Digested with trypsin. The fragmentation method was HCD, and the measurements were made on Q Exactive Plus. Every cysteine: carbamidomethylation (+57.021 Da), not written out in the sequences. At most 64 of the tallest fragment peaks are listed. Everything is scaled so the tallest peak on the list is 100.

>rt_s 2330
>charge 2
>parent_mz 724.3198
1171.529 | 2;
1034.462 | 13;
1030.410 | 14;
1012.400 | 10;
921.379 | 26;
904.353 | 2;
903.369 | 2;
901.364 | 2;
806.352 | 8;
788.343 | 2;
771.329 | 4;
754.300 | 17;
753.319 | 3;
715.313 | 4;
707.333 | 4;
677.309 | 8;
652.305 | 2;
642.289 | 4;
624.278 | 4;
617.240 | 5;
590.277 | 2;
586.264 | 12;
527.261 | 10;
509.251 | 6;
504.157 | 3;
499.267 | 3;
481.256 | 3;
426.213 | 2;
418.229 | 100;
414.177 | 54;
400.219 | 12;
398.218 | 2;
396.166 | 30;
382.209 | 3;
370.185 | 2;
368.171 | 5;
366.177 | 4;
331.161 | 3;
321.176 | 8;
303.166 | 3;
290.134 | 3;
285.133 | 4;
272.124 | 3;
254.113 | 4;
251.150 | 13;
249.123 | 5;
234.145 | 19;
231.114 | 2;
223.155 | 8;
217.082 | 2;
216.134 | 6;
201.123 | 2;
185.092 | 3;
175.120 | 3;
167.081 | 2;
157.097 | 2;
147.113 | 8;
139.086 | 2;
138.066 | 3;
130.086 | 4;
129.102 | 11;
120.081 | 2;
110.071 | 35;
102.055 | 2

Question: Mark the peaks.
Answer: {"y1 +K": 147.113, "y2 +S": 234.145, "y3 +S": 321.176, "y4 +P": 418.229, "y6 +GD": 590.277, "y7 +S": 677.309, "y8 +E": 806.352, "y9 +N[Deamidated]": 921.379, "y10 +L": 1034.462, "y11 +H": 1171.529, "y11 2+": 586.264, "b3 +EFH": 414.177, "b4 +L": 527.261, "b5 +N[Deamidated]": 642.289, "b6 +E": 771.329, "b9 +SGD": 1030.410, "y1-H2O": 129.102, "y1-NH3": 130.086, "y2-H2O": 216.134, "y3-H2O": 303.166, "y4-H2O": 400.219, "y8-H2O": 788.343, "y9-H2O": 903.369, "y9-NH3": 904.353, "b3-H2O": 396.166, "b4-H2O": 509.251, "b5-H2O": 624.278, "b6-H2O": 753.319, "b6-NH3": 754.300, "b9-H2O": 1012.400, "a1": 102.055, "a2": 249.123, "a4": 499.267, "precursor-H2O 2+": 715.313, "internal-PS-CO": 157.097, "internal-PS-H2O": 167.081, "internal-PS": 185.092, "internal-ES": 217.082, "internal-HL-CO": 223.155, "internal-HL": 251.150, "internal-PSS-H2O": 254.113, "internal-PSS": 272.124, "internal-FH": 285.133, "internal-HLN[Deamidated]": 366.177, "internal-FHL": 398.218, "imm. H": 110.071, "imm. F": 120.081}

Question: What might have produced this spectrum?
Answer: EFHLN[Deamidated]ESGDPSSK
Estimated probability: 99%
Alternative assignments: -

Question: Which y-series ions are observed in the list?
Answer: y1, y2, y3, y4, y6, y7, y8, y9, y10 and y11.

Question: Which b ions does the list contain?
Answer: b3, b4, b5, b6 and b9.

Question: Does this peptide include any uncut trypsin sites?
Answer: The peptide contains none.